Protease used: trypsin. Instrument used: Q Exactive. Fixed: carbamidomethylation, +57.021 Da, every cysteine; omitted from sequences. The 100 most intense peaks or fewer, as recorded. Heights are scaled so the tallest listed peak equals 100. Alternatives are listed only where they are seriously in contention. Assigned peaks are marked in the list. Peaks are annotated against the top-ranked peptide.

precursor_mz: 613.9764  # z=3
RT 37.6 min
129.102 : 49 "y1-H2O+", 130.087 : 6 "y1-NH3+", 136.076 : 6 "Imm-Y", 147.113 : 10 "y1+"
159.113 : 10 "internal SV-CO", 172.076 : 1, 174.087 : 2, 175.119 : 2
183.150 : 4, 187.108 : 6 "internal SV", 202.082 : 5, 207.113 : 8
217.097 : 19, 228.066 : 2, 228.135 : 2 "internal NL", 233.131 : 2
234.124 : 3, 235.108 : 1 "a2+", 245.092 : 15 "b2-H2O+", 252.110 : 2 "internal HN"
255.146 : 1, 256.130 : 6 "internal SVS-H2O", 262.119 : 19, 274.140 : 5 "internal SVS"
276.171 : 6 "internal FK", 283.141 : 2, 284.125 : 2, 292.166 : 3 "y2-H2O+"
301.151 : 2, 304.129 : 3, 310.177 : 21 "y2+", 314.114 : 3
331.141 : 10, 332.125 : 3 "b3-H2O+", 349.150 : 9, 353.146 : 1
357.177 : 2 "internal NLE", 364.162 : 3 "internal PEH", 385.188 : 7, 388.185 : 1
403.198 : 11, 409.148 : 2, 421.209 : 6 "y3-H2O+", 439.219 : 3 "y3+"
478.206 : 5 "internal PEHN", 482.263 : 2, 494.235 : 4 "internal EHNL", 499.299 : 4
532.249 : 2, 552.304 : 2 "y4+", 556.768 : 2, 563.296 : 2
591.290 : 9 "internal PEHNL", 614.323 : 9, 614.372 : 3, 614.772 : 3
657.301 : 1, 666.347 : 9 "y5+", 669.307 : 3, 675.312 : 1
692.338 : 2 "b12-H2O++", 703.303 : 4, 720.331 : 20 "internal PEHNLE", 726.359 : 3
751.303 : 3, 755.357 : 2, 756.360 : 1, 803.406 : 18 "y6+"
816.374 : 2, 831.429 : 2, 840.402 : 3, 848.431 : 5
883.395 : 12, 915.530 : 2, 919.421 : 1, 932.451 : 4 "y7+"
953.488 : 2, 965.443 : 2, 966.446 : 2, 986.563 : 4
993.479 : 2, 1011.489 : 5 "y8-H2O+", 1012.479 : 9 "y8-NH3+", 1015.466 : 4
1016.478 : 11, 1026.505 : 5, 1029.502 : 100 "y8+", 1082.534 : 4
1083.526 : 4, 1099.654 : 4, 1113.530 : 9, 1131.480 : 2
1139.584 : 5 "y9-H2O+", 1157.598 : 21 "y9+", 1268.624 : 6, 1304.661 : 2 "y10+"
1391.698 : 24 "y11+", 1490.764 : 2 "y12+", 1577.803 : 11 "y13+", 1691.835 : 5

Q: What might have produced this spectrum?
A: FDSVSFKPEHNLEYK (confidence 90%)

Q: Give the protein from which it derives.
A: Lipoprotein (FUT82_00660, A0AAE6IR85, Treponema phagedenis), residues 406 to 420; it is shared, with other genes numbering 1.